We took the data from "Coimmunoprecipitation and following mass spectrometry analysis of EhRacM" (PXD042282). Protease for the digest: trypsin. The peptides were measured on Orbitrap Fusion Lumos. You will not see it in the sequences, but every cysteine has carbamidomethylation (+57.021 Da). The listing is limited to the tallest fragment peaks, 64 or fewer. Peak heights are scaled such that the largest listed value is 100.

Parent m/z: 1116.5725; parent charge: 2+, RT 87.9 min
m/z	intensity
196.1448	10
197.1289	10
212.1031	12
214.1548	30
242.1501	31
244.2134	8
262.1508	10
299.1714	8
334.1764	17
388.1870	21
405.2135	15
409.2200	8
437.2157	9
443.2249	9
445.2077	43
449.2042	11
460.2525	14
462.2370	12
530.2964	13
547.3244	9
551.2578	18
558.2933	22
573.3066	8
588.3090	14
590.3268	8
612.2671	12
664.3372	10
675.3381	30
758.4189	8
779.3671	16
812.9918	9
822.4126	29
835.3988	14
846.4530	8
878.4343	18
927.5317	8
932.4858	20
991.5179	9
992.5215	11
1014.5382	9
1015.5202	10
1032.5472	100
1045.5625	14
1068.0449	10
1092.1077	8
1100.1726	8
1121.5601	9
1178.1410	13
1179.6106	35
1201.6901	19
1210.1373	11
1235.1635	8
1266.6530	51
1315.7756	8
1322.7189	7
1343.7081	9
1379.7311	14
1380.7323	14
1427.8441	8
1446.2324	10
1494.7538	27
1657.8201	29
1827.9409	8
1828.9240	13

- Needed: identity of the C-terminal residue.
  Lysine (K)

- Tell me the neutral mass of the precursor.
  2231.130 Da, where the mass equals 2 times (m/z − 1.00728).

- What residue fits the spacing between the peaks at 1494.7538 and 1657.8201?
  For a gap of 163.0663, the match is tyrosine (Y), with residue mass 163.0633.

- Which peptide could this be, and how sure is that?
  QLYGLYDLSFPIFSQQNAK
Match probability: 0.99

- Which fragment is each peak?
  m/z 1032.55: y9
m/z 1266.65: y11
m/z 445.21: b4-17
m/z 1179.61: y10
m/z 242.15: b2
m/z 214.15: a2
m/z 675.34: y6
m/z 1657.82: y14
m/z 822.41: y7
m/z 1494.75: y13
m/z 558.29: b5-17
m/z 388.19: b3-17
m/z 334.18: int. LYG
m/z 405.21: b3
m/z 1380.73: y12 13C
m/z 588.31: y5
m/z 835.40: b7-18
m/z 1379.73: y12
m/z 460.25: y4
m/z 462.24: b4
m/z 449.20: int. GLYD
m/z 1015.52: y9-17
m/z 1014.54: y9-18
m/z 443.22: y4-17
m/z 573.31: int. PIFSQ
m/z 1827.94: y16